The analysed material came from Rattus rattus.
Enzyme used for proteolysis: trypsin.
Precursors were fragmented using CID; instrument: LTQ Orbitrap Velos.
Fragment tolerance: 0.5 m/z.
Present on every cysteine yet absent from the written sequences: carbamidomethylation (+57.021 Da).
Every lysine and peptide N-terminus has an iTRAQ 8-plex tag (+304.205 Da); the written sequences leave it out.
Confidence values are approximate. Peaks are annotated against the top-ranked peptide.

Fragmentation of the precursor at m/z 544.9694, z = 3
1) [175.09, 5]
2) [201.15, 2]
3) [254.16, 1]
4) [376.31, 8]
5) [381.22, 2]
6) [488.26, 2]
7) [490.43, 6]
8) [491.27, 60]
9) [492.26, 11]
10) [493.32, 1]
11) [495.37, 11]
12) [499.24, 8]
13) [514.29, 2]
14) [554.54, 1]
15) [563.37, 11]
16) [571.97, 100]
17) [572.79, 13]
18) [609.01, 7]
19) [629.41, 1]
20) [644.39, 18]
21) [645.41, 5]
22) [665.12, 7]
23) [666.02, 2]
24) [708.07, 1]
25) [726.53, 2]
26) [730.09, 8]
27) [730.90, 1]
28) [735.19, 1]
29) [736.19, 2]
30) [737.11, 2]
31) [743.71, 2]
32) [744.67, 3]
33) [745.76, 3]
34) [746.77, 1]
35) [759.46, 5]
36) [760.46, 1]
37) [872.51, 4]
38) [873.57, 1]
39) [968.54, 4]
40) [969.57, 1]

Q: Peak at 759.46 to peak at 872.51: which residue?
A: That is a gap of 113.05, so it matches leucine or isoleucine (L/I) (residue mass 113.08).

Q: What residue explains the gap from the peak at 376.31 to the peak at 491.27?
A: The difference is 114.96, which corresponds to aspartate (D), residue mass 115.03.

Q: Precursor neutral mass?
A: 1631.886 Da; that is (m/z − 1.00728) times 3.

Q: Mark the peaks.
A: 175.09 = y1 +R | 644.39 = y5 | 759.46 = y6 +D | 872.51 = y7 +L | 571.97 = y9^2 +NR | 376.31 = b1 +A | 491.27 = b2 +D | 495.37 = b6^2 | 609.01 = b8^2 +IN | 730.09 = b10^2 +LE | 492.26 = b2 M+1 | 645.41 = y5 M+1 | 760.46 = y6 M+1 | 873.57 = y7 M+1

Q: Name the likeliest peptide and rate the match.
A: ADNRLDINLER
Match confidence: 99%
Alternatives: none in contention

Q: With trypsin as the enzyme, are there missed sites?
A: 1, after R4.